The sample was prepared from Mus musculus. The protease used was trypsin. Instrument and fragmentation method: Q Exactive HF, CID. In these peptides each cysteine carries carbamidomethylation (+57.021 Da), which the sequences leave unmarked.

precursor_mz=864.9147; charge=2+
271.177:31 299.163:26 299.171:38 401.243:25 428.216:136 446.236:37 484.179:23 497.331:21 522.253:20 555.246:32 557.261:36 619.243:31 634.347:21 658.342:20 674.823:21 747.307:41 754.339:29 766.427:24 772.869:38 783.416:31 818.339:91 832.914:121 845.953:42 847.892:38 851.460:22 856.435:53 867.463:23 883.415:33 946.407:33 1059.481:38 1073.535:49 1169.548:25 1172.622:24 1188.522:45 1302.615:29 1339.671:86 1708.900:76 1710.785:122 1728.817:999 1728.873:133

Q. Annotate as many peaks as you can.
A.
* 619.24 = y4
* 747.31 = y5 +Q
* 818.34 = y6 +A
* 946.41 = y7 +Q
* 1059.48 = y8 +L
* 1188.52 = y9 +E
* 299.17 = b3 +NAL
* 428.22 = b4 +E
* 783.42 = b7 +IEL
* 555.25 = y4-64
* 754.34 = y6-64
* 271.18 = a3
* 832.91 = precursor-64^2
* 1728.82 = precursor

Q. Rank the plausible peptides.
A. NALEIELQAQHCM(ox)R - 99%